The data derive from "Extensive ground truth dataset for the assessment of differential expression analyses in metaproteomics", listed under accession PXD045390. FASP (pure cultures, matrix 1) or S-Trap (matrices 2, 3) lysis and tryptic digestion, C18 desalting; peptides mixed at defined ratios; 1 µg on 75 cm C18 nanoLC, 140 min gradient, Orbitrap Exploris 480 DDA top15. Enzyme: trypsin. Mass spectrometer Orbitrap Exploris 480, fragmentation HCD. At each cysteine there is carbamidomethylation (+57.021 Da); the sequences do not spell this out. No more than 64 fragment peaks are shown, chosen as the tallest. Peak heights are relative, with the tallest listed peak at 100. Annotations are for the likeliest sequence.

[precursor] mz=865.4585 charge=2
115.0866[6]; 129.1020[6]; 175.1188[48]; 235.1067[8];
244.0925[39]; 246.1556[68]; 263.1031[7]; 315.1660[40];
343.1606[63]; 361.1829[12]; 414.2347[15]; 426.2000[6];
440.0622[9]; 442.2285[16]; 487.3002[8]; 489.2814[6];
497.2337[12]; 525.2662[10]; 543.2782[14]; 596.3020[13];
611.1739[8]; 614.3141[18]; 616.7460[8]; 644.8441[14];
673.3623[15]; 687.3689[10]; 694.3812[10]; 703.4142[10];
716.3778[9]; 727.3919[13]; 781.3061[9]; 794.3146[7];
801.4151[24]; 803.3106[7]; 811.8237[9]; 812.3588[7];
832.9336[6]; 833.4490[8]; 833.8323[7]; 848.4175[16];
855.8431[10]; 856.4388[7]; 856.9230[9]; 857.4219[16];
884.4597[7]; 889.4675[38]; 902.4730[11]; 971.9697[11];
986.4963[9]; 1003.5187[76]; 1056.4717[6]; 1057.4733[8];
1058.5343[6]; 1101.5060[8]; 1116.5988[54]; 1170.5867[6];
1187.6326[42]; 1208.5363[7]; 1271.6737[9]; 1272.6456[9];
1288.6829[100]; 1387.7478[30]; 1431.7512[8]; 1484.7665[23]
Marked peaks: 175.1188: y1 +R; 246.1556: y2 +A; 361.1829: y3 +D; 489.2814: y4 +K; 703.4142: y6 +TI; 889.4675: y8 +GE; 1003.5187: y9 +N; 1116.5988: y10 +L; 1187.6326: y11 +A; 1288.6829: y12 +T; 644.8441: y12(2+); 1387.7478: y13 +V; 694.3812: y13(2+); 801.4151: y15(2+) +DV; 244.0925: b3 +AGD; 343.1606: b4 +V; 442.2285: b5 +V; 543.2782: b6 +T; 614.3141: b7 +A; 727.3919: b8 +L; 1484.7665: b15; 986.4963: y9-NH3; 1271.6737: y12-NH3; 525.2662: b6-H2O; 596.3020: b7-H2O; 315.1660: a4; 414.2347: a5; 856.4388: p-H2O(2+)
Top candidate: AGDVVTALNGETIKDAR (99%)
Molecular formula: C72H124N22O27
Calculated monoisotopic mass: 1728.9006 Da
Mass error: +1.1 ppm
Bond coverage: 13 of 16
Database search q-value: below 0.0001
Neutral mass: 1728.902 Da
Stretches of unproven order: A1-G2, G10-E11, T12-I13